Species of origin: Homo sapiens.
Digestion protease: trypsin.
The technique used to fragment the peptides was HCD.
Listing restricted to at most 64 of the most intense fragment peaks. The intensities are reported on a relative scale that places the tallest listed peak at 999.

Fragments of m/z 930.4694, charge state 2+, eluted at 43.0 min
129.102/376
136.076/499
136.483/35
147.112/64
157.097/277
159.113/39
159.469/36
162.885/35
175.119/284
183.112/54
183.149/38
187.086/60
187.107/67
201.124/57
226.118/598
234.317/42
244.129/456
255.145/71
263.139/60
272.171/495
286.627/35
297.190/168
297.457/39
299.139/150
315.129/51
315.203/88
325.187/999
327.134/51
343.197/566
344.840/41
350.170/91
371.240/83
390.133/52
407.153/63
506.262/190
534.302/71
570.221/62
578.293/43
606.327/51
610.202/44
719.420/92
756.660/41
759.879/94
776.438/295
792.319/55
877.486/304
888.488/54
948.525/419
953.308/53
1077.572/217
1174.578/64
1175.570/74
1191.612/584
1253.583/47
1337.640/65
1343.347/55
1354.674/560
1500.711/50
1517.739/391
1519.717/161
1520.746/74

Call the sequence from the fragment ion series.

A neutral mass of 1858.924 Da follows from the precursor at m/z 930.4694 with charge 2+.

We read the y series from the C-terminus, starting from water plus a proton (19.018):
y1 175.119: +156.101 = R
y2 272.171: +97.052 = P
y3 371.240: +99.069 = V
y4 534.302: +163.062 = Y
y6 719.420: +185.118 = tentatively G + K, order unknown
y7 776.438: +57.018 = G
y8 877.486: +101.048 = T
y9 948.525: +71.039 = A
y10 1077.572: +129.047 = E
y11 1191.612: +114.040 = N
y12 1354.674: +163.062 = Y
y13 1517.739: +163.065 = Y
From the last y ion to the whole peptide (MH+): 342.19 = tentatively R + W, order unknown

With a proton (1.007) as the starting point, the b ladder from the N-terminus reads:
b? 157.097: +156.090 = tentatively R, or G + V, order unknown
b? 244.129: +87.032 = S
b? 343.197: +99.068 = V
b? 506.262: +163.065 = Y

Combined: [156.090 Da]SVYYNEATG[185.118 Da]YVPR. These steps give only the mass of each gap.

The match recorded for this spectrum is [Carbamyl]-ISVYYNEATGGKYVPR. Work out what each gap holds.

Gap 156.090 -> [Carbamyl]-I (156.090)
Gap 185.118 -> GK (185.116)
Peptide mass: 1858.921 Da (calculated).

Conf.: 99%
Interpreted peaks:
  175.119 y1
  272.171 y2
  371.240 y3
  534.302 y4
  719.420 y6
  776.438 y7
  877.486 y8
  948.525 y9
  1077.572 y10
  1191.612 y11
  1354.674 y12
  1517.739 y13
  157.097 b1
  244.129 b2
  343.197 b3
  506.262 b4
  255.145 y2-NH3
  1174.578 y11-NH3
  1337.640 y12-NH3
  1500.711 y13-NH3
  226.118 b2-H2O
  325.187 b3-H2O
  129.102 a1
  315.203 a3
  159.113 internal SV-CO
  187.107 internal SV
  263.139 internal VY
  299.139 internal YY-CO
  315.129 internal NEA
  327.134 internal YY
  350.170 internal SVY
  407.153 internal YNE
  570.221 internal YYNE
  136.076 Imm-Y